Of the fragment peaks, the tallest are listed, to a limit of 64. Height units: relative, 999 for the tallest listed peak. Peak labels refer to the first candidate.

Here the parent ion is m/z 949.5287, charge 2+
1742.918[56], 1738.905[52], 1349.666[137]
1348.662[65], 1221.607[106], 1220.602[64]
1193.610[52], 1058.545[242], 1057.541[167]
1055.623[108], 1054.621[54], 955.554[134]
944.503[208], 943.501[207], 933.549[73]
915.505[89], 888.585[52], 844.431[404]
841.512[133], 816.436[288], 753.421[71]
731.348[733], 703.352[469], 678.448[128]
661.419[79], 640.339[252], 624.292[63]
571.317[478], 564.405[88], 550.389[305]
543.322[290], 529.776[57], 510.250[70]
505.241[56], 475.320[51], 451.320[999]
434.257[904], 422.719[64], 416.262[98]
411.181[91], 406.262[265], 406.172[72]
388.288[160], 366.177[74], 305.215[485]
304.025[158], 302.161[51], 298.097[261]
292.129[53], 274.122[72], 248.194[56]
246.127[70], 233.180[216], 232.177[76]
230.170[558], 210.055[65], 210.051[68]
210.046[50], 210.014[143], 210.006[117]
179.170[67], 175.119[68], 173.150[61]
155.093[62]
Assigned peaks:
246.127  internal C[+57.0215]I-CO
274.122  internal C[+57.0215]I
292.129  internal YQ
298.097  internal HC[+57.0215]
305.215  intact tag
406.172  internal NYQ
406.262  a1
411.181  internal HC[+57.0215]I
434.257  b1
451.320  y1
505.241  internal VNYQ
510.250  internal HC[+57.0215]IV
543.322  a2
550.389  y2
571.317  b2
661.419  y3-NH3
678.448  y3
703.352  a3
731.348  b3
816.436  a4
841.512  y4
844.431  b4
915.505  a5
943.501  b5
944.503  b5 isotope
955.554  y5
1054.621  y6
1057.541  b6
1220.602  b7
1348.662  b8
Putative peptide: [+304.2071]-EHC[+57.0215]IVNYQVK[+304.2071] 99%
Modified residues: a TMTpro tag on the N-terminus, carbamidomethylation on C3 and a TMTpro tag on K10
Formula: C72[13C]14H138N18[15N]4O23S
Calculated monoisotopic mass: 1897.0377 Da
Precursor error: +2.7 ppm
Matched intensity: 68%
Precursor neutral mass: 1897.043 Da
Residues whose order the peaks leave open: none

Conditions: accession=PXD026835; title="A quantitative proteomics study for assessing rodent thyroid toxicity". Sampled organism(s): Rattus norvegicus. The sample: strain: Wistar (RjHan:WI), male; material: liver; fraction: 1. Digest: trypsin. Mass spectrometer Q Exactive HF, fragmentation HCD.